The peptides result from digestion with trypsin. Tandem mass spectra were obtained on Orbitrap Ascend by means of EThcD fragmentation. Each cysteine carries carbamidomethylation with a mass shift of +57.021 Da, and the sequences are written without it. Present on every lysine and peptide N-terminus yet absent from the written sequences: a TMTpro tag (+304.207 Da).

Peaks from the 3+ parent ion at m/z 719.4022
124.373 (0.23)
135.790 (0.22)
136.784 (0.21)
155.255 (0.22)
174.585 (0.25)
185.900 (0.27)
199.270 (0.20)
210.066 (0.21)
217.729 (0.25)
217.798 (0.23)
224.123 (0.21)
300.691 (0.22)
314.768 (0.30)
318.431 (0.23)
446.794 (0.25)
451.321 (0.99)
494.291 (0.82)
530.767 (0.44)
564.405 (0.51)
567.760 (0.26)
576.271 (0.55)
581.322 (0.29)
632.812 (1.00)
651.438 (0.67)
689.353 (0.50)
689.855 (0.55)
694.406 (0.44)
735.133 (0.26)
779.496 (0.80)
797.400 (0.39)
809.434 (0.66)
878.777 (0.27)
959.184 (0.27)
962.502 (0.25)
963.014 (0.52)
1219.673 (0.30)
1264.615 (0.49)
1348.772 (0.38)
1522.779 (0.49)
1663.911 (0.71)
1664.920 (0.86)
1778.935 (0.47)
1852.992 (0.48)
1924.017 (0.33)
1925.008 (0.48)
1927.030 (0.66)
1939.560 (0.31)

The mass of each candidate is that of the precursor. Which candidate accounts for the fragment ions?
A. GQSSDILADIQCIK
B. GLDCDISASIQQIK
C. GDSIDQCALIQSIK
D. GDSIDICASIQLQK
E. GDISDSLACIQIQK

The answer is GDSIDQCALIQSIK, option C. Per candidate, the matched b, y, c and z ions number 3 for A, 3 for B, 14 for C, 8 for D and 7 for E.

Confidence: confident
Assignments: 446.794 y5++; 451.321 y1; 494.291 c2; 564.405 y2; 581.322 c3; 651.438 y3; 694.406 c4; 779.496 y4; 809.434 c5; 1264.615 b9; 1348.772 z9; 1522.779 c11; 1663.911 z12; 1664.920 z12+H; 1778.935 z13